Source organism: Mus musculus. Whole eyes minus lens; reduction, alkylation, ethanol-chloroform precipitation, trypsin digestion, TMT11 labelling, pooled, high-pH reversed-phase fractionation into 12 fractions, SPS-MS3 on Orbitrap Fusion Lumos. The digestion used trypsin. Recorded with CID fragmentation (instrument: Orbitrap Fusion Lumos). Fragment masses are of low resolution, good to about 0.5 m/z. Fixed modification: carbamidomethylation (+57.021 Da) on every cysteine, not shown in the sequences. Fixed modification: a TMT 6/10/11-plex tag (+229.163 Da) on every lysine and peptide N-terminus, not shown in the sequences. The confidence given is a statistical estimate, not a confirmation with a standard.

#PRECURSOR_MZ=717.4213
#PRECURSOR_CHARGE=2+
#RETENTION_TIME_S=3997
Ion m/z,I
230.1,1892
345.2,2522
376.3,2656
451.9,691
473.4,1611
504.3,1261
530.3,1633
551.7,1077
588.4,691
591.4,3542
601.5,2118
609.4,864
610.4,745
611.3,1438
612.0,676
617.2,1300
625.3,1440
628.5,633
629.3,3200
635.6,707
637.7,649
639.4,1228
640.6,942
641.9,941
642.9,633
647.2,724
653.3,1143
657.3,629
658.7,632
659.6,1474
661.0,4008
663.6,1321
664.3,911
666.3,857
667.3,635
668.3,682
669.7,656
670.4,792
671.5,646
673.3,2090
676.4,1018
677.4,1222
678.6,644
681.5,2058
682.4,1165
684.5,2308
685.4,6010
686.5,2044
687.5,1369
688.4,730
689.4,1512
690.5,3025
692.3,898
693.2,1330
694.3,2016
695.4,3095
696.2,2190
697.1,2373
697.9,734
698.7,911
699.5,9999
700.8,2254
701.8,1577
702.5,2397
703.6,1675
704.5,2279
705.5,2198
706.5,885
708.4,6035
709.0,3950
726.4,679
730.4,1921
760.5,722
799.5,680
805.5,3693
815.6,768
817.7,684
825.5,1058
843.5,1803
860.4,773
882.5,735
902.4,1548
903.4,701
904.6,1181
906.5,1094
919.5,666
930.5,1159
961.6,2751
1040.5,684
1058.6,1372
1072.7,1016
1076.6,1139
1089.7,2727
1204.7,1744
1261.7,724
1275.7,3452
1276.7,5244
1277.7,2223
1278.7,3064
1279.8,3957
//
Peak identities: 376.3 = y1 +K | 504.3 = y2 +Q | 591.4 = y3 +S | 704.5 = y4 +L | 805.5 = y5 +T | 904.6 = y6 +V | 961.6 = y7 +G | 1089.7 = y8 +Q | 345.2 = b1 +D | 473.4 = b2 +Q | 530.3 = b3 +G | 629.3 = b4 +V | 730.4 = b5 +T | 843.5 = b6 +L | 930.5 = b7 +S | 1058.6 = b8 +Q | 611.3 = b4-H2O | 825.5 = b6-H2O | 1040.5 = b8-H2O | 815.6 = a6 | 708.4 = parent-H2O++
Assignment: DQGVTLSQK
Match confidence: secure
Runners-up: none in contention
Precursor error: -0.8 ppm
Share of listed intensity explained: 26%
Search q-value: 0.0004
Measured neutral mass: 1432.828 Da
Order not fixed by the main ion series: none